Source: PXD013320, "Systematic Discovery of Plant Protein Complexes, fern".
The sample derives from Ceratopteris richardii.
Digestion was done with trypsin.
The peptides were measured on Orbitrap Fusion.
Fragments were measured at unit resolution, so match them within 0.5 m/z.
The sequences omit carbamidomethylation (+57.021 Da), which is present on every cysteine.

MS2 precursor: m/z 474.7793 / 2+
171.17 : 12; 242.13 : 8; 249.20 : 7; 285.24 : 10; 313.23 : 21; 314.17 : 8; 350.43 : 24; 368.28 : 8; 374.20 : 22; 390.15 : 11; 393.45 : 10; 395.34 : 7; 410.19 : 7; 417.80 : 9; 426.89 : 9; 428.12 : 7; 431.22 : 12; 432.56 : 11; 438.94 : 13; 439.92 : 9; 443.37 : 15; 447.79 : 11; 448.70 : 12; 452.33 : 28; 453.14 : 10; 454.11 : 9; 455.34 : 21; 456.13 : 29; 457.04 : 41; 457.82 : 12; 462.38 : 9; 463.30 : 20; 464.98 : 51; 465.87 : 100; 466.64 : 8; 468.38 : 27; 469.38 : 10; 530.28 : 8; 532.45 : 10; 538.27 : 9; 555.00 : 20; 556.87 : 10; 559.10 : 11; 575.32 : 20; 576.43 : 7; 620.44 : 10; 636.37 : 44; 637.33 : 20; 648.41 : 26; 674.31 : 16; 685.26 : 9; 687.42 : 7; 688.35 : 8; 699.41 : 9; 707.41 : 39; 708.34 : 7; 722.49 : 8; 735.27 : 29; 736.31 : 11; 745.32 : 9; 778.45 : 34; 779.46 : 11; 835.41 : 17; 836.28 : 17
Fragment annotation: 171.17 b2; 242.13 b3; 285.24 a4; 313.23 b4; 374.20 y4; 465.87 p-H2O(2+); 575.32 b6; 576.43 b6 M+1; 636.37 y6; 637.33 y6 M+1; 707.41 y7; 708.34 y7 M+1; 778.45 y8; 779.46 y8 M+1; 835.41 y9
Peptide candidates:
1. LGAAYVGLGK, probability 0.99
Modified residues: none
Formula: C44H73N11O12
Monoisotopic mass: 947.5440 Da
Intensity explained: 35%
Bond coverage: 5 of 9
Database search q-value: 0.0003
Precursor neutral mass: 947.544 Da
Order not fixed by the main ion series: Y5-V6, G7-K10